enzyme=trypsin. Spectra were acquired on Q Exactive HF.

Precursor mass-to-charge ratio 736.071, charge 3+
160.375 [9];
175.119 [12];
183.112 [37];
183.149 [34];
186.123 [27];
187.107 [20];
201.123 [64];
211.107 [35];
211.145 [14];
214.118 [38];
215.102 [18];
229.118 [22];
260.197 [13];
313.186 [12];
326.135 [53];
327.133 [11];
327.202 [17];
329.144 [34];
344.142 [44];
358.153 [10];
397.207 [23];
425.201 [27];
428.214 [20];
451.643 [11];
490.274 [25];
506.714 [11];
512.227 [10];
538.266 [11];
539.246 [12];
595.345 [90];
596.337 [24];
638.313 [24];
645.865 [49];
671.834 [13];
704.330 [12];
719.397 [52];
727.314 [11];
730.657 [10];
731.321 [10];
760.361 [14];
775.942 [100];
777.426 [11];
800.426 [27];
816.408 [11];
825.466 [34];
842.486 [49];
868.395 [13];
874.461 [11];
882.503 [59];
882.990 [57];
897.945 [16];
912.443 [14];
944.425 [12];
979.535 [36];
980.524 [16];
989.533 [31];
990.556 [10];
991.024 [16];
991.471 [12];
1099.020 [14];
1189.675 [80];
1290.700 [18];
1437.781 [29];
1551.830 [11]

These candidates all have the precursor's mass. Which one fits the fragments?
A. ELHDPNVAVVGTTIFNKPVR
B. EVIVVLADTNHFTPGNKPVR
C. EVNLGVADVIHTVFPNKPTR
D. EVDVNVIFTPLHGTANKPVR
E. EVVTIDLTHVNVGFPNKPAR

Option: D; peptide: EVDVNVIFTPLHGTANKPVR. Matching b and y ions: 2 for A, 4 for B, 3 for C, 16 for D and 3 for E.

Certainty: 0.99
Peak annotations:
175.119 → y(1)
183.149 → int PL-CO
186.123 → y(3)^2
187.107 → int VD-CO
201.123 → a(2)
211.107 → b(2)-H2O
211.145 → int PL
214.118 → int VN
215.102 → int VD
229.118 → b(2)
313.186 → int VNV
326.135 → b(3)-H2O
327.202 → int NVI
329.144 → int DVN
344.142 → b(3)
425.201 → b(4)-H2O
428.214 → int VDVN
490.274 → y(9)^2
539.246 → b(5)-H2O
595.345 → y(11)^2
638.313 → b(6)-H2O
645.865 → y(12)^2
719.397 → y(13)^2
775.942 → y(14)^2
825.466 → y(15)^2
842.486 → y(8)
882.503 → y(16)^2
979.535 → y(9)
980.524 → y(18)-H2O^2
989.533 → y(18)^2
1189.675 → y(11)
1437.781 → y(13)